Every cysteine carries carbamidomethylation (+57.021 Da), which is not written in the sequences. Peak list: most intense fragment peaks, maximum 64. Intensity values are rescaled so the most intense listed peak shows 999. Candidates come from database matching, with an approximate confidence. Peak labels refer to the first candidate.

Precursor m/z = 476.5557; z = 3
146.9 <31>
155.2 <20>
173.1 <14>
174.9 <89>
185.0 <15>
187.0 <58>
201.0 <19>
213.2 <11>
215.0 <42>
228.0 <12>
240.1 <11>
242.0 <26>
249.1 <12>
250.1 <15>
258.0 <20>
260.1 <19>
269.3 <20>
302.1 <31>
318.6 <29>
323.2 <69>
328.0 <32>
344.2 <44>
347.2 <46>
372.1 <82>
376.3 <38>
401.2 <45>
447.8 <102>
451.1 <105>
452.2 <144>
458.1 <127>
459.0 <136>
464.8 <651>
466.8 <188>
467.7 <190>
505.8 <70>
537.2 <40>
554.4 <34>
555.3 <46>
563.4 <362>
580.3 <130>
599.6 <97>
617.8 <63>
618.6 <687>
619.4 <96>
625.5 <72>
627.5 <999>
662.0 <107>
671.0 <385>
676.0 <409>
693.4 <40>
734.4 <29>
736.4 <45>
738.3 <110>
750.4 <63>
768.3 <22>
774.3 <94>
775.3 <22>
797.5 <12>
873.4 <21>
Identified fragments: 302.1 = y2 +FK[+8.0142] | 774.3 = y6 | 873.4 = y7 +V | 563.4 = y9++ +DH | 627.5 = y10++ +Q | 671.0 = y11++ +S | 447.8 = y11+++ | 174.9 = b2 +SS | 555.3 = b5 +QDH | 662.0 = y11-H2O++ | 537.2 = b5-H2O | 775.3 = y6 13C
Best match: SSQDHVDEEVFK[+8.0142], 0.99
Modifications: a heavy SILAC label on K12 | Elemental formula: C54[13C]6H90N14[15N]2O24 | Theoretical neutral mass: 1426.6456 Da | Precursor mass error: -0.2 ppm | Intensity explained: 35% | Backbone bonds with an ion: 6 of 11 | Species: Homo sapiens

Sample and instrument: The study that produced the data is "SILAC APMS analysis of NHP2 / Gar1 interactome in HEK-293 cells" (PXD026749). Organism: Homo sapiens. Recorded for this sample: strain: HEK293 Flp-In T-REx; material: GFP-Trap immunoprecipitate from whole-cell extract; treatment: doxycycline induction of GFP-tagged bait; time: 3 h induction; extract: SDS-PAGE gel slices, in-gel trypsin digest; mixed silac conditions: parental control cells (light), GFP-NHP2 (medium), GFP-GAR1 (heavy). The proteins had been digested by trypsin. The instrument used was LTQ Orbitrap Elite. Low-resolution MS/MS; allow 0.5 m/z on fragment masses.